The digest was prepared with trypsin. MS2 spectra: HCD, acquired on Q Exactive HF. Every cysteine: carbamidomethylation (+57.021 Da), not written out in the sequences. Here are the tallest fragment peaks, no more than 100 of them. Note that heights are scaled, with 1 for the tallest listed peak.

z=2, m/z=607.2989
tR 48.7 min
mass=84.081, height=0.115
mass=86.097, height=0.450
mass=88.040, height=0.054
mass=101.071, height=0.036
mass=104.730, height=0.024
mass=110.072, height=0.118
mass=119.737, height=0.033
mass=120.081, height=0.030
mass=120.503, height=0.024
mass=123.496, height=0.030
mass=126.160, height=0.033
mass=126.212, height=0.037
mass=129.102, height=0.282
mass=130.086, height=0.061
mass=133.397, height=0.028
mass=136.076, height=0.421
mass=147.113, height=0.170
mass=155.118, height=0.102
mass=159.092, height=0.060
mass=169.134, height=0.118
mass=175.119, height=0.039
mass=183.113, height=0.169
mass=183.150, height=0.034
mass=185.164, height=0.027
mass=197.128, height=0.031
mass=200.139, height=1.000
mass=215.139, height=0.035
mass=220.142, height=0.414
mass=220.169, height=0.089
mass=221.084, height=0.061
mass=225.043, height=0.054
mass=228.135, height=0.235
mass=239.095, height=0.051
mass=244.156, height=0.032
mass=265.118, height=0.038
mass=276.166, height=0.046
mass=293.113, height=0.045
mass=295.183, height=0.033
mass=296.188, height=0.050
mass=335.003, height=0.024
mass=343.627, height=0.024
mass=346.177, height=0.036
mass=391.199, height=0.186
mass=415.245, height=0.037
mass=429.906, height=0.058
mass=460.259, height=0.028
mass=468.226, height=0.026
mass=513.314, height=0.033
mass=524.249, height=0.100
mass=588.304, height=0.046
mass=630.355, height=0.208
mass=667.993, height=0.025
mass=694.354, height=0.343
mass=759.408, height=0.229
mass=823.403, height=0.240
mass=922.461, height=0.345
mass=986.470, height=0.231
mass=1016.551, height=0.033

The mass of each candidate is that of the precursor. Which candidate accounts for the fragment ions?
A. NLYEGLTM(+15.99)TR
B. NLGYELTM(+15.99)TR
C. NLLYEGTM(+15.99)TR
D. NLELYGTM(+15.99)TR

NLYEGLTM(+15.99)TR (A).

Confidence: 99%
Labelled peaks:
86.097 → imm L/I
136.076 → imm Y
175.119 → y1+
197.128 → internal LT-H2O
200.139 → a2+
215.139 → internal LT
228.135 → b2+
265.118 → internal YE-CO
276.166 → y2+
293.113 → internal YE
391.199 → b3+
524.249 → y4+
630.355 → y6-CH4SO+
694.354 → y6+
823.403 → y7+
922.461 → y8-CH4SO+
986.470 → y8+